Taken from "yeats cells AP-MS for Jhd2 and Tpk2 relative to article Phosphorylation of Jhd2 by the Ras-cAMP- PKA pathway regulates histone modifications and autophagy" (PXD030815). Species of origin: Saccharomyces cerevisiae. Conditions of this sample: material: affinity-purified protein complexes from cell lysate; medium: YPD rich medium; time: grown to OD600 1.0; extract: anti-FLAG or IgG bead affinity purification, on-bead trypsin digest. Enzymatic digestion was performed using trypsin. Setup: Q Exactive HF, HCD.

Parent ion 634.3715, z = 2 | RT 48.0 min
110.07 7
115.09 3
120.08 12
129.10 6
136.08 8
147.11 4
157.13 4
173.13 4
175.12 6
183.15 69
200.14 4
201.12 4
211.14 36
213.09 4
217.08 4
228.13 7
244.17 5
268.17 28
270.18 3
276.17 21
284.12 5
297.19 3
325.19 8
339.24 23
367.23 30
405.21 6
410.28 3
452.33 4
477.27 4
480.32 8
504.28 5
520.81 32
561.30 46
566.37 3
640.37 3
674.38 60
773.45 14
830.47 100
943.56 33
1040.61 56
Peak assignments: 175.12 [y1], 183.15 [int(IP-28)], 200.14 [a3], 211.14 [int(IP)], 228.13 [b3], 268.17 [int(GIP)], 270.18 [int(LGV)], 276.17 [y2], 297.19 [a4], 325.19 [b4], 367.23 [int(PLGV)], 405.21 [y3], 480.32 [int(PLGVI)], 504.28 [y4], 520.81 [y10^2], 561.30 [y5], 674.38 [y6], 773.45 [y7], 830.47 [y8], 943.56 [y9], 1040.61 [y10]
First choice: GGIPLGVIGVETR
Certainty: very high, 99%
Not ruled out: none found
Calculated monoisotopic mass: 1266.7296 Da
Share of listed intensity explained: 84%
Cleavages seen: 10 of 12
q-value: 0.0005
Protein's organism: Saccharomyces cerevisiae
Peptide ends: one end was not made by the enzyme
Residues the ladder does not order: G1-I3